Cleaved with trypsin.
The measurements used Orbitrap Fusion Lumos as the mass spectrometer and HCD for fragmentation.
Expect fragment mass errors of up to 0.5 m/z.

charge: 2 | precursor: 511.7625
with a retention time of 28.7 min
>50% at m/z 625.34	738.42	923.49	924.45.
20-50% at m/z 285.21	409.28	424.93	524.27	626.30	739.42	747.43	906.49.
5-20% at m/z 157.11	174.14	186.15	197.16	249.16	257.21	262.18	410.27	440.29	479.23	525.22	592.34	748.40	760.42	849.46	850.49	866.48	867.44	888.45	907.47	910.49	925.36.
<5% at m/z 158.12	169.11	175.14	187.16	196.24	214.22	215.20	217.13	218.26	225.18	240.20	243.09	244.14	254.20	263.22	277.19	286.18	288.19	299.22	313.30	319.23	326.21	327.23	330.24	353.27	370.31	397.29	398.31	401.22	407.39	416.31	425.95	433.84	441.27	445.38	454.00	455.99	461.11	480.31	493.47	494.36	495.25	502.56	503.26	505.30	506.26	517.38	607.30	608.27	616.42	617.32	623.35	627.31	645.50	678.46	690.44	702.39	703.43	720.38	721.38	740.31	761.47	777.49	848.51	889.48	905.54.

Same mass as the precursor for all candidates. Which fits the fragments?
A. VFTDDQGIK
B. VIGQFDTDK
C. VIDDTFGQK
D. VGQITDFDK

Chosen: D (VGQITDFDK).

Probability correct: 0.99
Labelled peaks:
262.18	y2
409.28	y3
524.27	y4
625.34	y5
738.42	y6
866.48	y7
923.49	y8
157.11	b2
285.21	b3
398.31	b4
244.14	y2-18
607.30	y5-18
720.38	y6-18
849.46	y7-17
424.93	y7-18(2+)
906.49	y8-17
257.21	a3
410.27	y3 M+1
525.22	y4 M+1
626.30	y5 M+1
739.42	y6 M+1
850.49	y7-17 M+1
867.44	y7 M+1
907.47	y8-17 M+1
924.45	y8 M+1